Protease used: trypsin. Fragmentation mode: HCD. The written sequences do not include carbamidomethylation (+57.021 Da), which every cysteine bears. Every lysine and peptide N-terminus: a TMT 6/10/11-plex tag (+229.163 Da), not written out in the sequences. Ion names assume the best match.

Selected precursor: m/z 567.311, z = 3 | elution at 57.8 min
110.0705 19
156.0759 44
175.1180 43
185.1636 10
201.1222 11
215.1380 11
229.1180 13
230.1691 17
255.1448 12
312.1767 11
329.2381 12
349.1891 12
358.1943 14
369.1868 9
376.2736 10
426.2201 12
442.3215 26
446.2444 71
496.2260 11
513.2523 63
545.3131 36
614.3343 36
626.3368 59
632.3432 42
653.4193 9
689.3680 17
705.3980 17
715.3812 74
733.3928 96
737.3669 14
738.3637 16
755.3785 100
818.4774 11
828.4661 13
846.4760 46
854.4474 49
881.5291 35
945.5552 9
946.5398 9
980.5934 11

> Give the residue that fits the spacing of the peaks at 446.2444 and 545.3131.
The match is valine (V): gap 99.0687, residue mass 99.0684.

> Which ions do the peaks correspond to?
  110.07 immonium H
  175.12 y1
  201.12 internal-LS
  215.14 internal-TL
  229.12 internal-VE
  230.17 cleaved tag
  312.18 y2
  369.19 y6-18^2
  426.22 y3
  446.24 b2
  496.23 y4-17
  513.25 y4
  545.31 b3
  614.33 b4-18
  626.34 y5
  632.34 b4
  705.40 a5
  715.38 b5-18
  733.39 b5
  737.37 y6-18
  755.38 y6
  818.48 a6
  828.47 b6-18
  846.48 b6
  854.45 y7

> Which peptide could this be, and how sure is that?
TDVSTLVELSNHR, probability 99%

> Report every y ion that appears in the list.
y1, y2, y3, y4, y5, y6 and y7.